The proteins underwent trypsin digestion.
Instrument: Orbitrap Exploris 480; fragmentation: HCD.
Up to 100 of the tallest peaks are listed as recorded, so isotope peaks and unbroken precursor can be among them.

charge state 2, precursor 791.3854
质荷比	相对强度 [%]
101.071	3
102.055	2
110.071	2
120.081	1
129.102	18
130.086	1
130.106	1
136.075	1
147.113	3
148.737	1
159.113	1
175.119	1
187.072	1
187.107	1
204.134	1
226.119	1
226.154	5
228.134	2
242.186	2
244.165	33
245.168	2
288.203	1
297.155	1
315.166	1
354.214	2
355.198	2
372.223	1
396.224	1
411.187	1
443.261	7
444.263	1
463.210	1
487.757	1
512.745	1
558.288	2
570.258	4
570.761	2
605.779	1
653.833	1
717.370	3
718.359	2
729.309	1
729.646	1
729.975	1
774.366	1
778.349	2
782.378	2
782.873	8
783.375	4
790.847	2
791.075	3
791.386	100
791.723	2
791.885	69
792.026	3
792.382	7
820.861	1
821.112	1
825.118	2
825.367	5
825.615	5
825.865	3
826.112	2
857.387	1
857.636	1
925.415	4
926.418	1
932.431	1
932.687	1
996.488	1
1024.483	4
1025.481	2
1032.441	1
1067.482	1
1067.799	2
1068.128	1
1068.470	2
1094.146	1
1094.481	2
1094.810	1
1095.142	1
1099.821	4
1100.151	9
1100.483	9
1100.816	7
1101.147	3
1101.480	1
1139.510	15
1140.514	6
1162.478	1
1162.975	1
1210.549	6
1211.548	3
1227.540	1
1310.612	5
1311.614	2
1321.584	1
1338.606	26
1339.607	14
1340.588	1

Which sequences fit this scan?
NQRESYFVDAQPK
Estimated probability: 0.99

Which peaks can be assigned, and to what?
101.071 [Imm-Q], 102.055 [Imm-E], 120.081 [Imm-F], 129.102 [y(1)-H2O], 130.086 [y(1)-NH3], 130.106 [y(1)-H2O iso1], 136.075 [Imm-Y], 147.113 [y(1)], 187.072 [int DA], 226.119 [int QP], 226.154 [y(2)-H2O], 244.165 [y(2)], 245.168 [y(2) iso1], 297.155 [int AQP], 354.214 [y(3)-H2O], 355.198 [y(3)-NH3], 372.223 [y(3)], 443.261 [y(4)], 444.263 [y(4) iso1], 463.210 [b(7)++], 512.745 [b(8)++], 558.288 [y(5)], 570.258 [b(9)++], 570.761 [b(9)++ iso1], 605.779 [b(10)++], 778.349 [b(6)], 782.378 [precursor-H2O++], 782.873 [precursor-NH3++], 783.375 [precursor-NH3++ iso1], 791.386 [precursor++], 791.885 [precursor++ iso1], 792.382 [precursor++ iso2], 925.415 [b(7)], 926.418 [b(7) iso1], 996.488 [a(8)], 1024.483 [b(8)], 1025.481 [b(8) iso1], 1139.510 [b(9)], 1140.514 [b(9) iso1], 1210.549 [b(10)], 1211.548 [b(10) iso1], 1310.612 [a(11)], 1311.614 [a(11) iso1], 1321.584 [b(11)-NH3], 1338.606 [b(11)], 1339.607 [b(11) iso1]

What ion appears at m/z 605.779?
The ion at m/z 605.779 is b(10)++, corresponding to the first 10 residues (NQRESYFVDA), charge 2+.